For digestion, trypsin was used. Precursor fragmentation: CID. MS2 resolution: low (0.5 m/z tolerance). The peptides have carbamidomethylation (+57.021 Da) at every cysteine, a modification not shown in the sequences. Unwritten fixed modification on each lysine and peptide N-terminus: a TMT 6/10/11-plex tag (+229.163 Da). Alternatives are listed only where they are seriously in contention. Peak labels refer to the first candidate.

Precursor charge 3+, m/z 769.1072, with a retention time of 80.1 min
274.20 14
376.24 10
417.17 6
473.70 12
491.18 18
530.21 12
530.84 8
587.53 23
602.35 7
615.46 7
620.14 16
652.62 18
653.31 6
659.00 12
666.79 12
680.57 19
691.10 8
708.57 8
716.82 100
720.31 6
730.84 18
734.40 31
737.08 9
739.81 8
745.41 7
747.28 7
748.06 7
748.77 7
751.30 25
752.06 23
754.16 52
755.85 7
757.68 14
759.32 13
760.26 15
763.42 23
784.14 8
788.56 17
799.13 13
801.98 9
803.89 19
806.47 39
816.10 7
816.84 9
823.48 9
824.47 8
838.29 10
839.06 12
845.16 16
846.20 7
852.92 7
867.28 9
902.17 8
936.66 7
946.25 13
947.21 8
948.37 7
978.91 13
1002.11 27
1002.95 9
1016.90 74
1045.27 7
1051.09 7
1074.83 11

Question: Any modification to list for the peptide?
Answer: No, there is none to report.

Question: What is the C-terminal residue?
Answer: Arginine [R].

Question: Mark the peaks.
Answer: y2 +VR = 274.20 | y5 +VND = 602.35 | y8 +GEG = 845.16 | y9 +T = 946.25 | y13++ = 737.08 | b2 +KF = 734.40 | b3++ +V = 417.17 | b5++ +LI = 530.21 | b8++ +NWT = 730.84 | b9++ +G = 759.32 | b12++ +EGV = 902.17 | b14++ +ND = 1016.90 | y9++ or b4++ = 473.70 | b6++ or b1 = 587.53 | b7++ or y12++ = 680.57 | p-H2O+++ = 763.42 | y8 M+1 = 846.20 | y9 M+1 = 947.21

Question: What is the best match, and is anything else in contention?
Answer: KFVLINWTGEGVNDVR [very high, 99%]

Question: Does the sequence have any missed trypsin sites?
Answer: No cut occurred after K1, so the count is 1.

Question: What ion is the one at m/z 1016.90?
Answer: The signal at m/z 1016.90 corresponds to b14++, namely the first 14 residues (KFVLINWTGEGVND), charge 2+.

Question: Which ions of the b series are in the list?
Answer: b2, b3, b5, b8, b9, b12 and b14.